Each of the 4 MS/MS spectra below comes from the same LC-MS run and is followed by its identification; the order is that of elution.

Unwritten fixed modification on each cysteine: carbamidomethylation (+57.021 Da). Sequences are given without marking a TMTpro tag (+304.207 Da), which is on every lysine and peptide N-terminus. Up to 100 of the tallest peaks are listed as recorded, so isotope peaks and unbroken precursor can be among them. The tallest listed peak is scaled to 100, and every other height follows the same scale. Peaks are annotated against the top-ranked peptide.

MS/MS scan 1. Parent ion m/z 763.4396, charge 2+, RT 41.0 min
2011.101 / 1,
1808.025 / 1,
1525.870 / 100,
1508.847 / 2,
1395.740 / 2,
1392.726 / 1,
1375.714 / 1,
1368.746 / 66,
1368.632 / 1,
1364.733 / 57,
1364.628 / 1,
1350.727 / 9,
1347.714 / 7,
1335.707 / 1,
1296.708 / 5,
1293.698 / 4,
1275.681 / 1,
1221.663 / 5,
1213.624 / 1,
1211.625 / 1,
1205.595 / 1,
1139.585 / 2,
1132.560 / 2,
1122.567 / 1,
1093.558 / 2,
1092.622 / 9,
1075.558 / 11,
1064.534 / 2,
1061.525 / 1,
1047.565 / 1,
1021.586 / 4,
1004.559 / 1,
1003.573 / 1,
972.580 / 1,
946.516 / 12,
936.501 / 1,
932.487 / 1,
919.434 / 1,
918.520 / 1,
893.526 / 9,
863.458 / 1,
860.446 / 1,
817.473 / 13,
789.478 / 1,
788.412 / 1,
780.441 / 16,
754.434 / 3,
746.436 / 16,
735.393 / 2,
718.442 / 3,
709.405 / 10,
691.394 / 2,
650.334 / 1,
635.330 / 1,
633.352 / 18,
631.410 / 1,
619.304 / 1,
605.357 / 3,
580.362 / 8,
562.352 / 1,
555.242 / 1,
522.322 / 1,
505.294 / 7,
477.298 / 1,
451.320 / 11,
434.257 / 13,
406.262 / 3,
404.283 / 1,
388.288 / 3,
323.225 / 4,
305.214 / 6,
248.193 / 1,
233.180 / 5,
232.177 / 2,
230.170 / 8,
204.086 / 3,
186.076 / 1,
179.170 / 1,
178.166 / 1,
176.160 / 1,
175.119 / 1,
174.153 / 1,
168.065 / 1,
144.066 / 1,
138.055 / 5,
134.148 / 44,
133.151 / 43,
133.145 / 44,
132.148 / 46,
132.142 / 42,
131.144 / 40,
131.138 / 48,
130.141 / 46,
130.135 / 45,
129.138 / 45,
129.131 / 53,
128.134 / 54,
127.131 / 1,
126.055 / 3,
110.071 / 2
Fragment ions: 451.320 -> y1; 580.362 -> y2; 709.405 -> y3; 780.441 -> y4; 893.526 -> y5; 1021.586 -> y6; 1092.622 -> y7; 434.257 -> b1; 505.294 -> b2; 633.352 -> b3; 746.436 -> b4; 817.473 -> b5; 946.516 -> b6; 1075.558 -> b7; 562.352 -> y2-H2O; 691.394 -> y3-H2O; 1003.573 -> y6-H2O; 1004.559 -> y6-NH3; 406.262 -> a1; 477.298 -> a2; 605.357 -> a3; 718.442 -> a4; 789.478 -> a5; 918.520 -> a6; 1047.565 -> a7; 754.434 -> parent-H2O^2; 1525.870 -> parent; 305.214 -> intact tag; 127.131 -> reporter; 128.134 -> reporter; 129.131 -> reporter; 129.138 -> reporter; 130.135 -> reporter; 130.141 -> reporter; 131.138 -> reporter; 131.144 -> reporter; 132.142 -> reporter; 132.148 -> reporter; 133.145 -> reporter; 133.151 -> reporter; 134.148 -> reporter
Suggested sequence: EAQLAEEK (confident)
Taxon: Rattus norvegicus; Neutral mass: 1524.865 Da

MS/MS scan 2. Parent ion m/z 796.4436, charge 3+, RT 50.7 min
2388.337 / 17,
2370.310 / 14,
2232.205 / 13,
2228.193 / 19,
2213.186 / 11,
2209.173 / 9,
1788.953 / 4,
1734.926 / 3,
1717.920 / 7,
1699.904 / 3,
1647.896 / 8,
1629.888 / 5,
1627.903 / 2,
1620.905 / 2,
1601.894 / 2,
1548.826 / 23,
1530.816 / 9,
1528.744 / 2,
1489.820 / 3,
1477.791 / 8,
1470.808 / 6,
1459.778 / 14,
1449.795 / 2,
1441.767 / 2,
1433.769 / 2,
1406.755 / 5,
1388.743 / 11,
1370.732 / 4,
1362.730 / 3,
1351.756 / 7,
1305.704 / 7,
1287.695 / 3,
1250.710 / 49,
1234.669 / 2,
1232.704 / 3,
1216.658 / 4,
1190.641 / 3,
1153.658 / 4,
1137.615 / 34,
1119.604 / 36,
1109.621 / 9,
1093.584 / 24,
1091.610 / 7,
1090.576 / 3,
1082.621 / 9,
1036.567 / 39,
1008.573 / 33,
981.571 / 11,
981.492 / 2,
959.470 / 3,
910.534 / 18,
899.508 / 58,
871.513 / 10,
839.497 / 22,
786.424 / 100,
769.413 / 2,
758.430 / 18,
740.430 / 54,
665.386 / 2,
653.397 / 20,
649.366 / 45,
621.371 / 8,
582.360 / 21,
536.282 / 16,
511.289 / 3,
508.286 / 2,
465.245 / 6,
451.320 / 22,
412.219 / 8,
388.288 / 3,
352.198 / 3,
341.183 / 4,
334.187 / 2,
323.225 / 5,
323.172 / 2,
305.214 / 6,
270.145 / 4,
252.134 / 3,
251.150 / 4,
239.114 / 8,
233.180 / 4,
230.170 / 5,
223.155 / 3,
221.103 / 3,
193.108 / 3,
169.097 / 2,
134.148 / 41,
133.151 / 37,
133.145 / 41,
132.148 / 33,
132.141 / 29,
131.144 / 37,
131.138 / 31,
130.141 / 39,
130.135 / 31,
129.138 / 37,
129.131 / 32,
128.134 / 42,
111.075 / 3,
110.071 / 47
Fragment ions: 451.320 -> y1; 582.360 -> y2; 653.397 -> y3; 740.430 -> y4; 839.497 -> y5; 910.534 -> y6; 981.571 -> y7; 1082.621 -> y8; 1153.658 -> y9; 1250.710 -> y10; 1351.756 -> y11; 1601.894 -> y13; 465.245 -> b1; 536.282 -> b2; 649.366 -> b3; 786.424 -> b4; 899.508 -> b5; 1036.567 -> b6; 1137.615 -> b7; 1234.669 -> b8; 1305.704 -> b9; 1406.755 -> b10; 1477.791 -> b11; 1548.826 -> b12; 1647.896 -> b13; 1734.926 -> b14; 1232.704 -> y10-H2O; 1470.808 -> y12-H2O; 1119.604 -> b7-H2O; 1216.658 -> b8-H2O; 1287.695 -> b9-H2O; 1388.743 -> b10-H2O; 1459.778 -> b11-H2O; 1530.816 -> b12-H2O; 1629.888 -> b13-H2O; 508.286 -> a2; 621.371 -> a3; 758.430 -> a4; 871.513 -> a5; 1008.573 -> a6; 1109.621 -> a7; 1449.795 -> a11; 169.097 -> int PA; 221.103 -> int HT-H2O; 223.155 -> int IH-CO; 239.114 -> int HT; 251.150 -> int IH; 252.134 -> int TPA-H2O; 270.145 -> int TPA; 334.187 -> int LHT-H2O; 341.183 -> int PATA; 352.198 -> int LHT; 412.219 -> int PATAA; 511.289 -> int PATAAV; 110.071 -> imm(H); 305.214 -> intact tag; 128.134 -> reporter; 129.131 -> reporter; 129.138 -> reporter; 130.135 -> reporter; 130.141 -> reporter; 131.138 -> reporter; 131.144 -> reporter; 132.141 -> reporter; 132.148 -> reporter; 133.145 -> reporter; 133.151 -> reporter; 134.148 -> reporter; 111.075 -> imm(H) iso1
Suggested sequence: CAIHLHTPATAAVSAMK (confident)
Taxon: Rattus norvegicus; Neutral mass: 2386.309 Da

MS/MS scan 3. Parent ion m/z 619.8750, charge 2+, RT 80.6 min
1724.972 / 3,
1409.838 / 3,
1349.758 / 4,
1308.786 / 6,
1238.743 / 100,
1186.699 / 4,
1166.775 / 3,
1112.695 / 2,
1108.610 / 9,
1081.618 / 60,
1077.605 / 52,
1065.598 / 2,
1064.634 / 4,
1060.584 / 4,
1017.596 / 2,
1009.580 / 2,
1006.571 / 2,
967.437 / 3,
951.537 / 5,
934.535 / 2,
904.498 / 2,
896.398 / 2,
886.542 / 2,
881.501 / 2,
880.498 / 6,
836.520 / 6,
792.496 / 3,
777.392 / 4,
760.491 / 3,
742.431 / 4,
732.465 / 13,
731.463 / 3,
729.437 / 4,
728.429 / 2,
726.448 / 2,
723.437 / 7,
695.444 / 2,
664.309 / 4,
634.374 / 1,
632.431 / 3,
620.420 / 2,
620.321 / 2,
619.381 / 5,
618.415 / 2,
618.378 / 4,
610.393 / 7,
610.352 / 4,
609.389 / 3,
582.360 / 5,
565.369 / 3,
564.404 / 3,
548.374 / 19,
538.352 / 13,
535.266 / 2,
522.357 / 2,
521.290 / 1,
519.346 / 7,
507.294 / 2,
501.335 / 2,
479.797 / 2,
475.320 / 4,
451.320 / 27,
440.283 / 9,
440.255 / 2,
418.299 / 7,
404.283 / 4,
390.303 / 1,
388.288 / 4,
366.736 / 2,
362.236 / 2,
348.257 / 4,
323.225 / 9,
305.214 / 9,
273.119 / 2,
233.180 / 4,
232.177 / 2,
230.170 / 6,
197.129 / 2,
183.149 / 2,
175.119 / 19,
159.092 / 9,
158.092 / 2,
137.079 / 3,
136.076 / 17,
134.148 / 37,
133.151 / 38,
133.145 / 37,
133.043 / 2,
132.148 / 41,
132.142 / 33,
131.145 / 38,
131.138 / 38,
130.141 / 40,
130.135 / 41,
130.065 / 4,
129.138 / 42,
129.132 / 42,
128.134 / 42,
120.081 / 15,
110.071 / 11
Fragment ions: 175.119 -> y1; 362.236 -> b1; 610.352 -> b3; 723.437 -> b4; 836.520 -> b5; 1064.634 -> b7; 158.092 -> y1-NH3; 273.119 -> y2-NH3; 582.360 -> a3; 695.444 -> a4; 1238.743 -> parent; 120.081 -> imm(F); 305.214 -> intact tag; 128.134 -> reporter; 129.132 -> reporter; 129.138 -> reporter; 130.135 -> reporter; 130.141 -> reporter; 131.138 -> reporter; 131.145 -> reporter; 132.142 -> reporter; 132.148 -> reporter; 133.145 -> reporter; 133.151 -> reporter; 134.148 -> reporter
Suggested sequence: GFTLLLDR (fairly confident)
Taxon: Rattus norvegicus; Neutral mass: 1237.735 Da

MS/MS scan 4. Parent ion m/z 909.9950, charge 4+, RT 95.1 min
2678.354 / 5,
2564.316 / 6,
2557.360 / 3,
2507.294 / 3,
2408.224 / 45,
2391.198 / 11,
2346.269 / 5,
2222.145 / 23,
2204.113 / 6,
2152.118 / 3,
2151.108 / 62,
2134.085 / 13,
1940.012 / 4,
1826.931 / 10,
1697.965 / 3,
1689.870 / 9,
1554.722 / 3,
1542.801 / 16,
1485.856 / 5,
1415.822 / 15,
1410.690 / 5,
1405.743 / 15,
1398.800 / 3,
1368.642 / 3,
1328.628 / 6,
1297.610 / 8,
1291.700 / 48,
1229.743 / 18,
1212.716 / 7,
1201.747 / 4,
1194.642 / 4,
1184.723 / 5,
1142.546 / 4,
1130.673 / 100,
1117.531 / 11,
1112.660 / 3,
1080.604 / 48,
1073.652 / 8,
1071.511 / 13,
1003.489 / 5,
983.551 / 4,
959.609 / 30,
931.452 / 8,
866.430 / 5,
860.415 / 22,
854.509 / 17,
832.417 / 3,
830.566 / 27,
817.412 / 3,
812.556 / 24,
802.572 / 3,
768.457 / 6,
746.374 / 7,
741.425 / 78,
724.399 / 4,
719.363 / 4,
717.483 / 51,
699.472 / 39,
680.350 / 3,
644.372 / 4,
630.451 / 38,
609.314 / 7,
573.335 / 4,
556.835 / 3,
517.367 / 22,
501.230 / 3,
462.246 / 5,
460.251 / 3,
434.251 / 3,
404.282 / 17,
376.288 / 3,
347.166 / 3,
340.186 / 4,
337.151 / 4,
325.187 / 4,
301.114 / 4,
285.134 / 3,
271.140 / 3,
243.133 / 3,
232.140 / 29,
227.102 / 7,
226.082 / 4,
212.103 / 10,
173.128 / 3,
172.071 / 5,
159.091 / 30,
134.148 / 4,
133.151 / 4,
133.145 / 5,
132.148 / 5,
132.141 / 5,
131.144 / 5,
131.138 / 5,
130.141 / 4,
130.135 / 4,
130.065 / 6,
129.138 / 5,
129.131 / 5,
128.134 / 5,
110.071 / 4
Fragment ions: 232.140 -> y2; 347.166 -> y3; 460.251 -> y4; 573.335 -> y5; 644.372 -> y6; 741.425 -> y7; 854.509 -> y8; 983.551 -> y9; 1080.604 -> y10; 1194.642 -> y11; 1291.700 -> y12; 1405.743 -> y13; 1542.801 -> y14; 1689.870 -> y15; 1826.931 -> y16; 1940.012 -> y17; 2151.108 -> y19; 2222.145 -> y20; 2408.224 -> y21; 2507.294 -> y22; 2564.316 -> y23; 2678.354 -> y24; 404.282 -> b1; 517.367 -> b2; 630.451 -> b3; 717.483 -> b4; 830.566 -> b5; 959.609 -> b6; 1073.652 -> b7; 1130.673 -> b8; 1229.743 -> b9; 1415.822 -> b10; 1697.965 -> b13; 2346.269 -> b18; 2557.360 -> b20; 724.399 -> y7-NH3; 2134.085 -> y19-NH3; 2391.198 -> y21-NH3; 699.472 -> b4-H2O; 812.556 -> b5-H2O; 1112.660 -> b8-H2O; 1212.716 -> b9-NH3; 1398.800 -> b10-NH3; 376.288 -> a1; 802.572 -> a5; 1201.747 -> a9; 172.071 -> int NG; 212.103 -> int PN; 227.102 -> int PE; 243.133 -> int LE; 271.140 -> int NGV; 285.134 -> int HF; 301.114 -> int ENG; 325.187 -> int PNL; 340.186 -> int PEI; 462.246 -> int PNLH; 609.314 -> int PNLHF; 746.374 -> int PNLHFH; 110.071 -> imm(H); 159.091 -> imm(W); 128.134 -> reporter; 129.131 -> reporter; 129.138 -> reporter; 130.135 -> reporter; 130.141 -> reporter; 131.138 -> reporter; 131.144 -> reporter; 132.141 -> reporter; 132.148 -> reporter; 133.145 -> reporter; 133.151 -> reporter; 134.148 -> reporter; 2152.118 -> y19 iso1
Suggested sequence: VLLSLENGVWAPNLHFHNPNPEIPALLDGR (confident)
Taxon: Rattus norvegicus; Neutral mass: 3635.951 Da

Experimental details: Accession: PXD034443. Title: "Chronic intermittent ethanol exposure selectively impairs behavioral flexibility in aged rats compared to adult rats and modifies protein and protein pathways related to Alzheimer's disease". The sample under study is from Rattus norvegicus. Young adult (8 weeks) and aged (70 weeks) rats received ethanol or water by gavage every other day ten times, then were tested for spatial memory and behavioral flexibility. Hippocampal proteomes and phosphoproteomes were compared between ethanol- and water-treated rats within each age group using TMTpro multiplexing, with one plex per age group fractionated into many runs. The sample: material: hippocampus; time: aged (70 weeks old at start); tmt mix: ethanol gavage and water gavage rats; fraction: 14. The peptides come from proteins digested with trypsin. The instrument was Q Exactive HF.